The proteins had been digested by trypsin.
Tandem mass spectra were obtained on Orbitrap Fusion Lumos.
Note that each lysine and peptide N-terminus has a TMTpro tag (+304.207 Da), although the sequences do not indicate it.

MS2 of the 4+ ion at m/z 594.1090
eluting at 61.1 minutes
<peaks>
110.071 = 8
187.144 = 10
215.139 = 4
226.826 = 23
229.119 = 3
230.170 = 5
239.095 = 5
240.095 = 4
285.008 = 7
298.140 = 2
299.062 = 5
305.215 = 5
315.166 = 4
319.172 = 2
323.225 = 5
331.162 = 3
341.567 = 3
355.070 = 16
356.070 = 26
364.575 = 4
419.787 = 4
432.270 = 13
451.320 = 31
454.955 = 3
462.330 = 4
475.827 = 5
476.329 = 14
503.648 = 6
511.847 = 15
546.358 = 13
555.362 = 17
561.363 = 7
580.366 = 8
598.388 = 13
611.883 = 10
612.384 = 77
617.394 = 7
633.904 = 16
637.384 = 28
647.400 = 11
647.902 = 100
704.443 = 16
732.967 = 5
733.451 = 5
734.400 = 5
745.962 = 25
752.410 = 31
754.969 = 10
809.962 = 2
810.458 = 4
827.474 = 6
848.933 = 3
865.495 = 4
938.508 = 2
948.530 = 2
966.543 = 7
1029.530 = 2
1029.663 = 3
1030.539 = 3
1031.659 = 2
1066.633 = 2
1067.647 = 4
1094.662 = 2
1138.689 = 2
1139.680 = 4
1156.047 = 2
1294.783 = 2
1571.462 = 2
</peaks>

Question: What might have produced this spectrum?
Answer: KTIASNAITIN[Deamidated]GEK (very strong)

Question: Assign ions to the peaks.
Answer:
- 451.320: y1
- 580.366: y2
- 637.384: y3
- 752.410: y4
- 865.495: y5
- 966.543: y6
- 419.787: b2^2+
- 476.329: b3^2+
- 511.847: b4^2+
- 555.362: b5^2+
- 612.384: b6^2+
- 647.902: b7^2+
- 704.443: b8^2+
- 754.969: b9^2+
- 734.400: y4-H2O
- 948.530: y6-H2O
- 546.358: b5-H2O^2+
- 745.962: b9-H2O^2+
- 187.144: internal-TI-CO
- 215.139: internal-TI
- 229.119: internal-IN[Deamidated]
- 305.215: intact tag

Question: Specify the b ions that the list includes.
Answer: b2, b3, b4, b5, b6, b7, b8 and b9.